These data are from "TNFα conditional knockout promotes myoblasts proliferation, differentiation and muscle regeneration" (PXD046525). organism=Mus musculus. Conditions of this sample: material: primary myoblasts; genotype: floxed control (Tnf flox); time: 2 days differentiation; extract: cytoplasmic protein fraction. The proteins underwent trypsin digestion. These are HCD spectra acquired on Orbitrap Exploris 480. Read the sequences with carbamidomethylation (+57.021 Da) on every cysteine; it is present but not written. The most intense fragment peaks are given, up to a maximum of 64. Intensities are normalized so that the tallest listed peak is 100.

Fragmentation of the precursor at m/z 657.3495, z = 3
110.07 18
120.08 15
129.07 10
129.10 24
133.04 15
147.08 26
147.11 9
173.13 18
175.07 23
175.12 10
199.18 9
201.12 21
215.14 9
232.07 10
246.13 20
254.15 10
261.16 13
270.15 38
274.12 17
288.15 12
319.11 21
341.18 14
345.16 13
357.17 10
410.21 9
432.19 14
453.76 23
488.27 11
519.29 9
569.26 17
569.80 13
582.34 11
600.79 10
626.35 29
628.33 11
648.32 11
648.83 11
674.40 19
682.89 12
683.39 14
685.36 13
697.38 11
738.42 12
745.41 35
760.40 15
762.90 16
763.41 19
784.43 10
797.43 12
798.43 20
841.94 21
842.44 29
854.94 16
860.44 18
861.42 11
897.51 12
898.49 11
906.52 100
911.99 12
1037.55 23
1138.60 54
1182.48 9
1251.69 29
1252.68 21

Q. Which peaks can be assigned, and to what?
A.
immonium H: 110.07
y1-H2O: 129.10
immonium C(cam): 133.04
a2: 147.08
y1: 147.11
int SL-CO: 173.13
b2: 175.07
int SL: 201.12
int IT: 215.14
int AC: 232.07
int CI-CO: 246.13
y2: 261.16
b3-H2O: 270.15
int CI: 274.12
b3: 288.15
int SAC: 319.11
int ACI: 345.16
b4-H2O: 357.17
int LSAC: 432.19
y8²⁺: 453.76
y4: 488.27
y9²⁺: 519.29
y10²⁺: 569.80
y11²⁺: 626.35
y12²⁺: 682.89
y12²⁺ isotope: 683.39
y6: 738.42
y13²⁺: 762.90
y13²⁺ isotope: 763.41
y14²⁺: 798.43
y15²⁺: 841.94
y15²⁺ isotope: 842.44
y16²⁺: 898.49
y8: 906.52
y9: 1037.55
y10: 1138.60
y11: 1251.69

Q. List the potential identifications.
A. SSLSACIITMPAHLVQNK - probable, 90%

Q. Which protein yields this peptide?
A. Elongator complex protein 4 (Elp4, Q9ER73), residues 292 to 309.